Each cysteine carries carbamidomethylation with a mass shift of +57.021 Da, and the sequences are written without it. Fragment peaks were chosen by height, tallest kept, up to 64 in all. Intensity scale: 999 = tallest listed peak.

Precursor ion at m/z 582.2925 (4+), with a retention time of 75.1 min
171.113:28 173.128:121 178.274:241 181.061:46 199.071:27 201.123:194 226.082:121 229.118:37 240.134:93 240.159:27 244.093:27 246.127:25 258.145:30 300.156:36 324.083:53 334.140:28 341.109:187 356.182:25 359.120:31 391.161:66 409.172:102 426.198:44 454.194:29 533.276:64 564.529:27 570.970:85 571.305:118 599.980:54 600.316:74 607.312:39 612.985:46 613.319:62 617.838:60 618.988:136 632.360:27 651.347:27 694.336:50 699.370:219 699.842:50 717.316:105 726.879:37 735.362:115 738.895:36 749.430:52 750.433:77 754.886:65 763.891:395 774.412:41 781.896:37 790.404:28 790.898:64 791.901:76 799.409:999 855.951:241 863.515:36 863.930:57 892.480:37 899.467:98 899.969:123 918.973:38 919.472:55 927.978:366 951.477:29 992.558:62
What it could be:
#1 ENDLGSLAEYWEERRLAFK, 99%
Formula: C104H156N28O33
Calculated mass: 2325.1390 Da
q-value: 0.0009
Source protein: DNA replication licensing factor MCM6 (MCM6, P53091)
Position in protein: 945-963
Protein's organism: Saccharomyces cerevisiae
Neutral mass: 2325.141 Da
Peak labels:
171.113 28 internal-LG
173.128 121 internal-SL-CO
178.274 241 unknown
181.061 46 unknown
199.071 27 unknown
201.123 194 internal-SL
226.082 121 b2-H2O
229.118 37 internal-DL
240.134 93 internal-LGS-H2O
240.159 27 unknown
244.093 27 b2
246.127 25 unknown
258.145 30 internal-LGS
300.156 36 unknown
324.083 53 unknown
334.140 28 unknown
341.109 187 b3-H2O
356.182 25 unknown
359.120 31 b3
391.161 66 unknown
409.172 102 unknown
426.198 44 unknown
454.194 29 b4-H2O
533.276 64 y12+++
564.529 27 unknown
570.970 85 y13+++
571.305 118 y13+++ M+1
599.980 54 y14+++
600.316 74 y14+++ M+1
607.312 39 unknown
612.985 46 unknown
613.319 62 unknown
617.838 60 y9++
618.988 136 y15+++
632.360 27 unknown
651.347 27 unknown
694.336 50 unknown
699.370 219 y10++
699.842 50 unknown
717.316 105 unknown
726.879 37 unknown
735.362 115 unknown
738.895 36 unknown
749.430 52 unknown
750.433 77 unknown
754.886 65 y11-H2O++
763.891 395 y11++
774.412 41 unknown
781.896 37 unknown
790.404 28 y12-H2O++
790.898 64 y12-NH3++
791.901 76 unknown
799.409 999 y12++
855.951 241 y13++
863.515 36 unknown
863.930 57 unknown
892.480 37 unknown
899.467 98 y14++
899.969 123 y14++ M+1
918.973 38 y15-H2O++
919.472 55 y15-NH3++
927.978 366 y15++
951.477 29 unknown
992.558 62 unknown

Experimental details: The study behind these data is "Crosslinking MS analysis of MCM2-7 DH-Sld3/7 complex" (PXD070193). Sample organism: Saccharomyces cerevisiae. The sample: run type: fraction series; material: purified MCM2-7 double hexamer-Sld3/Sld7 protein complex; treatment: BS3 crosslinking; dose: 5 mM BS3; extract: tryptic peptides, size exclusion enriched crosslinked peptides; fraction: SEC fraction 10. Proteolysis was carried out with trypsin. Spectra were acquired on Orbitrap Fusion Lumos.